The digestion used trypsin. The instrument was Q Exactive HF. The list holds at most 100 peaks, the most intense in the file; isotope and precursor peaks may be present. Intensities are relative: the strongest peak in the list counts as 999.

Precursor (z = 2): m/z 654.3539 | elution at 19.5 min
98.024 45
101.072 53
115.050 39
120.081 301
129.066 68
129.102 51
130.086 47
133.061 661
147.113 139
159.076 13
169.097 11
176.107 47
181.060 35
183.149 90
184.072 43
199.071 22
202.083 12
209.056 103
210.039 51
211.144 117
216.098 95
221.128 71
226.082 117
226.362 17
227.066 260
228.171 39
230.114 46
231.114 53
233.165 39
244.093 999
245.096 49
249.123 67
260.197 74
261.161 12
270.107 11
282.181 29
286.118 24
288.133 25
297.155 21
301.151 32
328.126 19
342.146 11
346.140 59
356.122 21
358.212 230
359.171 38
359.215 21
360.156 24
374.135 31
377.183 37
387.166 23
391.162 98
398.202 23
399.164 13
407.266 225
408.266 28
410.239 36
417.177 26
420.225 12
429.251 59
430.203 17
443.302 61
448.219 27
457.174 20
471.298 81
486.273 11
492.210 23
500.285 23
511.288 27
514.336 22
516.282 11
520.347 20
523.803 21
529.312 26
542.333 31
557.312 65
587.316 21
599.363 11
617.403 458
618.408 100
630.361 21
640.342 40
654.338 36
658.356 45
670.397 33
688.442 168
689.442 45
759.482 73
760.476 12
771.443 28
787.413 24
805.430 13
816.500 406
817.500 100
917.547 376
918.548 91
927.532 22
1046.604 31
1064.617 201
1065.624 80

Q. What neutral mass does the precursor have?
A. It is 1306.693 Da, since (m/z − 1.00728) × 2 gives that value.

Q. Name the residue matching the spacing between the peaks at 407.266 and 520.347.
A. It works out to 113.081, which fits leucine or isoleucine (L/I) (residue mass 113.084).

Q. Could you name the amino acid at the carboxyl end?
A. Lysine, written K.

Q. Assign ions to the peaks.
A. 101.072 immonium Q; 120.081 immonium F; 129.066 GA internal; 129.102 y1-H2O; 130.086 y1-NH3; 147.113 y1; 159.076 TG internal; 169.097 AP internal; 183.149 PI-CO internal; 211.144 PI internal; 216.098 a2; 221.128 FT-CO internal; 226.082 b2-H2O; 227.066 b2-NH3; 230.114 TGA internal; 231.114 FT-H2O internal; 233.165 IF-CO internal; 244.093 b2; 245.096 b2 iso1; 249.123 FT internal; 260.197 y2; 261.161 IF internal; 282.181 API internal; 297.155 GAAP internal; 301.151 TGAA internal; 358.212 PIF internal; 359.171 QFT-H2O internal; 359.215 PIF internal iso1; 374.135 b3-NH3; 377.183 QFT internal; 391.162 b3; 407.266 y3; 408.266 y3 iso1; 429.251 APIF internal; 471.298 PIFI internal; 492.210 b4; 520.347 y4; 523.803 y10-H2O²⁺; 617.403 y5; 618.408 y5 iso1; 688.442 y6; 689.442 y6 iso1; 759.482 y7; 816.500 y8; 817.500 y8 iso1; 917.547 y9; 918.548 y9 iso1; 1046.604 y10-H2O; 1064.617 y10; 1065.624 y10 iso1

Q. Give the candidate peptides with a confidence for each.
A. DQFTGAAPIFIK (confidence 0.99)

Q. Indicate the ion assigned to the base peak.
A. m/z 244.093 = b2; the first 2 residues (DQ), charge 1+.

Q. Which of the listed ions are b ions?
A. b2, b3 and b4.

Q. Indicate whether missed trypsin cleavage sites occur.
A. No missed sites.